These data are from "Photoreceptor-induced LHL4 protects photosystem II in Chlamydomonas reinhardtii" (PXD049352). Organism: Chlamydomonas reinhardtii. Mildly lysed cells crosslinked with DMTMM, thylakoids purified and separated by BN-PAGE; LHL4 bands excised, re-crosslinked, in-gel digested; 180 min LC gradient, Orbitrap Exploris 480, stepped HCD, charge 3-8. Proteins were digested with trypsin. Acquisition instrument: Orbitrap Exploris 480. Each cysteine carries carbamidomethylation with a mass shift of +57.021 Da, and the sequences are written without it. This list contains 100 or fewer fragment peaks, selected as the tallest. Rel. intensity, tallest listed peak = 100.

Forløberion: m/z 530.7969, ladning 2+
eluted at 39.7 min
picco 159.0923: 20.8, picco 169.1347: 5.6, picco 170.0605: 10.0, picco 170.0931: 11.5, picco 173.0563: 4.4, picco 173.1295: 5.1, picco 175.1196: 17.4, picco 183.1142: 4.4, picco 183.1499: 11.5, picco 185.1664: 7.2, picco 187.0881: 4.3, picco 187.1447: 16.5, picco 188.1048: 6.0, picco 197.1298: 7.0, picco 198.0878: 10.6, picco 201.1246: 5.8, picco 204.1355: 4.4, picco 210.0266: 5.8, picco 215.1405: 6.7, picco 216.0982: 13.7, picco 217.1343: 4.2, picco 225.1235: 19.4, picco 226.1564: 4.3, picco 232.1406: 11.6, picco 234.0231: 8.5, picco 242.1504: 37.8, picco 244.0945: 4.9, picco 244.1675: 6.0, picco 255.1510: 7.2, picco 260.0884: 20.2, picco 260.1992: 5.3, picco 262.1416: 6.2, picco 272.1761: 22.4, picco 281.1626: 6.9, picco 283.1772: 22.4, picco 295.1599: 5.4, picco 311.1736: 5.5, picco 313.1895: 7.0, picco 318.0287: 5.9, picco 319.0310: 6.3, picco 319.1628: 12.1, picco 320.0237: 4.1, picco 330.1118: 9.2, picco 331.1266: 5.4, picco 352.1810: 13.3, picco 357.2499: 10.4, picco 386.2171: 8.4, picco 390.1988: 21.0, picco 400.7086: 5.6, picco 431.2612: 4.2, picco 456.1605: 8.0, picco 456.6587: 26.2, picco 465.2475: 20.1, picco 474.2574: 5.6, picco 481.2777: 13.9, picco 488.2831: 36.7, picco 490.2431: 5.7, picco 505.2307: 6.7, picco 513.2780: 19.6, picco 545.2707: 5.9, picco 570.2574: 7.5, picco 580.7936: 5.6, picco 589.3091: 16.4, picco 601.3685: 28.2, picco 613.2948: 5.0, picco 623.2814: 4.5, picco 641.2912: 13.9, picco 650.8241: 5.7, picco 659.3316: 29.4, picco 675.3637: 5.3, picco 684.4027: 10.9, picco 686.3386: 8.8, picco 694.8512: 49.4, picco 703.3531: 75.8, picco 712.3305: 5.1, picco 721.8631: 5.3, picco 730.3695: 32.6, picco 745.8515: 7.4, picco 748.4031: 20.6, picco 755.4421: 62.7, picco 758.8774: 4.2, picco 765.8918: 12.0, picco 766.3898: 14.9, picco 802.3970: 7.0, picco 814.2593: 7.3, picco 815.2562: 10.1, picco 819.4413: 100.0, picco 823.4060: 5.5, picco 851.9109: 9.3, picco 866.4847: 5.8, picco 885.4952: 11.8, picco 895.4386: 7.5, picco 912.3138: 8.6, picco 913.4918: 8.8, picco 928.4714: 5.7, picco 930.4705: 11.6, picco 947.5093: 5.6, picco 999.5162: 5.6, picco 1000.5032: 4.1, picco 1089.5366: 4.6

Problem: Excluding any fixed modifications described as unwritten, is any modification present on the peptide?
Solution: Yes, oxidation on M4.

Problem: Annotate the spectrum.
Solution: 225.1235: b2-17; 242.1504: b2; 260.1992: y2; 313.1895: b3; 431.2612: y5; 474.2574: y10^2; 488.2831: y6; 601.3685: y7; 613.2948: b6-17; 684.4027: y8-64; 748.4031: y8; 755.4421: y9-64; 819.4413: y9; 930.4705: y10-17; 947.5093: y10

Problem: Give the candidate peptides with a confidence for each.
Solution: LQAM(ox)IGGGGLK (confidence 99%)

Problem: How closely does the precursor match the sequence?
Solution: Calculation gives m/z 530.7946, hence an error of +4.3 ppm.

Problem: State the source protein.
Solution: Mitochondrial carrier protein (CHLRE_06g286250v5, A0A2K3DQ02), residues 69 to 79.